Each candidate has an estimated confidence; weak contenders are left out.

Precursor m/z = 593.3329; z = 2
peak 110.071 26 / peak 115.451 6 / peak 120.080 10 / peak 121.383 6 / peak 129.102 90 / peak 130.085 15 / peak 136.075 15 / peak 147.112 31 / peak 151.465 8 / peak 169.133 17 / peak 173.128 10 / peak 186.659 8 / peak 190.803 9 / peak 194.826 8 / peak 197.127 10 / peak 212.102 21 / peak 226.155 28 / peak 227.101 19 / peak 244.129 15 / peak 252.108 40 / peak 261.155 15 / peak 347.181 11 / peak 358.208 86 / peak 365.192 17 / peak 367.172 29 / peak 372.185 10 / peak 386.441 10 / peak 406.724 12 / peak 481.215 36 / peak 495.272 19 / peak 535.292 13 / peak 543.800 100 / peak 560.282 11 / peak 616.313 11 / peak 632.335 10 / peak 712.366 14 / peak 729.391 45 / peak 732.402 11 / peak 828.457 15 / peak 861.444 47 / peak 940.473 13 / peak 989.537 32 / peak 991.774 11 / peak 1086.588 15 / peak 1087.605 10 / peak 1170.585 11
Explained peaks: 147.112 y1 | 261.155 y2 | 358.208 y3 | 732.402 y6 | 861.444 y7 | 989.537 y8 | 495.272 y8++ | 1086.588 y9 | 543.800 y9++ | 197.127 b2 | 828.457 b7 | 129.102 y1-H2O | 130.085 y1-NH3 | 244.129 y2-NH3 | 169.133 a2 | 212.102 int PN | 226.155 int PK | 372.185 int KEN | 729.391 int PKENFL | 120.080 Imm-F
Candidates, best first:
1. VPKENFLPNK (confidence 99%)
Mods: none
Molecular formula: C55H88N14O15
Error: -3.5 ppm
Intensity explained: 63%
Backbone bonds with an ion: 7 of 9
Residues the ladder does not order: N5-L7

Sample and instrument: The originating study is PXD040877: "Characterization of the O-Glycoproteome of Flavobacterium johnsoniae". The sample was sourced from Flavobacterium johnsoniae UW101. Proteins were digested with trypsin. Run on Orbitrap Fusion Lumos.